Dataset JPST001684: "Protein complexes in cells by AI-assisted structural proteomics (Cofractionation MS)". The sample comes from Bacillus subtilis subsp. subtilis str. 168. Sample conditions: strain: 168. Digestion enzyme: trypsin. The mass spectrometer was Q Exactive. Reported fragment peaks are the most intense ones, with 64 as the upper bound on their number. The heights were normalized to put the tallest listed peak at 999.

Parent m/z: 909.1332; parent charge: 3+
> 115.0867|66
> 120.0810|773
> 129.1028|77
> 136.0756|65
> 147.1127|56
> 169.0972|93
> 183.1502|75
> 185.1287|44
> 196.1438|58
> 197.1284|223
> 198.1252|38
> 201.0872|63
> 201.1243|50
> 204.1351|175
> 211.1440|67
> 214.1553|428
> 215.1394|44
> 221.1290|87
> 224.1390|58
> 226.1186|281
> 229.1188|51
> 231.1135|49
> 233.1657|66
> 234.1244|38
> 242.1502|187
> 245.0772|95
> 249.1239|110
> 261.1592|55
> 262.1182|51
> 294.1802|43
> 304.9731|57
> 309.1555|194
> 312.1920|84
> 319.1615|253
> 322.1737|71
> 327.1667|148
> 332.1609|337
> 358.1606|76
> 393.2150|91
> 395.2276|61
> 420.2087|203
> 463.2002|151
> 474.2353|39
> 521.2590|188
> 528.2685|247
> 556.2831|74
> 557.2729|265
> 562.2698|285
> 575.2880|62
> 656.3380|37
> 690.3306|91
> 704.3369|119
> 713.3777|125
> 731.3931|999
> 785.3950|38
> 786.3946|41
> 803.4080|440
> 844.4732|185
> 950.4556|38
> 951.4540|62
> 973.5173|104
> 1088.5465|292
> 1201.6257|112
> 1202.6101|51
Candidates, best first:
- QLPAYMVPQTFTFLDELPLTTN[Deamidated]GK	0.70
- QLPAYMVPQTFTFLDEIPLTTN[Deamidated]GK	0.30
Measured neutral mass: 2724.378 Da
Identified fragments under the best match: immonium F = 120.0810, y1-H2O+ = 129.1028, immonium Y = 136.0756, y1+ = 147.1127, int. PA = 169.0972, int. LP-CO = 183.1502, int. VP = 197.1284, int. PQ-CO = 198.1252, int. LD-CO = 201.1243, y2+ = 204.1351, int. LP = 211.1440, a2+ = 214.1553, int. LT = 215.1394, int. TF-CO = 221.1290, b2-H2O+ = 224.1390, int. PQ = 226.1186, int. LD = 229.1188, int. TF-H2O = 231.1135, int. FL-CO = 233.1657, b2+ = 242.1502, int. DE = 245.0772, int. TF = 249.1239, int. FL = 261.1592, int. PLT-H2O = 294.1802, y6-NH3++ = 309.1555, int. PLT = 312.1920, y3+ = 319.1615, b3-NH3+ = 322.1737, int. PQT = 327.1667, int. PAY = 332.1609, int. LDE = 358.1606, b4-NH3+ = 393.2150, y4+ = 420.2087, int. PAYM = 463.2002, int. PQTF = 474.2353, y5+ = 521.2590, int. PLTTN[Deamidated] = 528.2685, b5-NH3+ = 556.2831, int. PAYMV = 562.2698, b6+ = 704.3369, y7-H2O+ = 713.3777, y7+ = 731.3931, b7-H2O+ = 785.3950, b7-NH3+ = 786.3946, b7+ = 803.4080, y8+ = 844.4732, y9+ = 973.5173, y10+ = 1088.5465, y11+ = 1201.6257